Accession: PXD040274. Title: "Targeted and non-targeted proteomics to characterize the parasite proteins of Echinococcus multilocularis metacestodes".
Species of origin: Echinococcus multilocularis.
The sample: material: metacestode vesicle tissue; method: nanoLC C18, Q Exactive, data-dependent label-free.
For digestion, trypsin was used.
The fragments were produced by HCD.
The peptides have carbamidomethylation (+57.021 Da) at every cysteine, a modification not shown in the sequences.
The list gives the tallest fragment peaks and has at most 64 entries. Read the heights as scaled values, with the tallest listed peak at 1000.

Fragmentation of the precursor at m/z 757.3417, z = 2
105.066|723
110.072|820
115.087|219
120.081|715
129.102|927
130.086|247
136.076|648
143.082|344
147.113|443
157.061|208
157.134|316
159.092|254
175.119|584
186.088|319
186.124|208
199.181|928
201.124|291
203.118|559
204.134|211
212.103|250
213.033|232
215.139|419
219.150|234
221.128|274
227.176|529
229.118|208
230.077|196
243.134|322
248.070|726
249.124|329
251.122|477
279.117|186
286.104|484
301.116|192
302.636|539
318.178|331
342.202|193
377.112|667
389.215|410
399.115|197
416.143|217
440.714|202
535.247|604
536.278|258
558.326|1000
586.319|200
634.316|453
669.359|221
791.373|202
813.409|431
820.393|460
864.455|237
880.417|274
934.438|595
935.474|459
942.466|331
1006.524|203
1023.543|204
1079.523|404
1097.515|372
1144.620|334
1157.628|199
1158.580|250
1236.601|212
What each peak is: [(147.11, "y1"), (204.13, "y2"), (318.18, "y3"), (389.22, "y4"), (536.28, "y5"), (864.46, "y8"), (1006.52, "y10"), (248.07, "b2"), (377.11, "b3"), (129.10, "y1-H2O"), (130.09, "y1-NH3"), (186.12, "y2-H2O"), (120.08, "immonium F")]
Suggested sequence: SCEMAASLQFANGK
Reliability: 0.99
Alternative assignments: n/a
Mods: only the fixed ones
Elemental formula: C62H100N18O22S2
Calculated monoisotopic mass: 1512.6701 Da
Bond coverage: 9 of 13
Protein: Ester hydrolase C11orf54 (EmuJ_000699900, A0A068Y3Y1)
Residues whose order the peaks leave open: S1-C2, S7-Q9